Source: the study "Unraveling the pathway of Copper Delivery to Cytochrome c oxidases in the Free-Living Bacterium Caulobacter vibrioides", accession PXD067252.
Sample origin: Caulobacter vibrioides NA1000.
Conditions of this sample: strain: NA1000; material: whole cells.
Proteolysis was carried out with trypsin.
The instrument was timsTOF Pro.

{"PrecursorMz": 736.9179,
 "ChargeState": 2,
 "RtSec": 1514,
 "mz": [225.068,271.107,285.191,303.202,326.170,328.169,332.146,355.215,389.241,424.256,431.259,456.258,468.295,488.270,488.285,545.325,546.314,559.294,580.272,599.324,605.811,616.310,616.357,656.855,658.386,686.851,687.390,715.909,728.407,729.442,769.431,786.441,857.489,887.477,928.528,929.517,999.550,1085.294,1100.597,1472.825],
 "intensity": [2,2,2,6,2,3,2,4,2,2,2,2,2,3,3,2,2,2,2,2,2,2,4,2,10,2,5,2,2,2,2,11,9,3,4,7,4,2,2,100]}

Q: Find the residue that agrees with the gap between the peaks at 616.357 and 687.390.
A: A difference of 71.033 is observed; it matches alanine (A), residue mass 71.037.

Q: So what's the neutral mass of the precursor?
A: Evaluating 2 × (m/z − 1.00728) gives 1471.821 Da.

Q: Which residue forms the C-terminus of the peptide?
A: The residue is lysine (K).

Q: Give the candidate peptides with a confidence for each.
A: KLMTAAAGAAVGGAGVK
Match confidence: 0.99

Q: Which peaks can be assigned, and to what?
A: 285.191 (y3-H2O); 303.202 (y3); 355.215 (b3-H2O); 431.259 (y5); 456.258 (b4-H2O); 488.285 (y6); 599.324 (b6-NH3); 605.811 (b15-NH3++); 616.357 (b6); 658.386 (y8); 687.390 (b7); 728.407 (precursor-NH3++); 769.431 (y10-NH3); 786.441 (y10); 857.489 (y11); 928.528 (y12); 999.550 (y13); 1100.597 (y14); 1472.825 (precursor)

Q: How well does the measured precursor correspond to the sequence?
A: Using the theoretical m/z of 736.9163, one obtains an error of +2.1 ppm.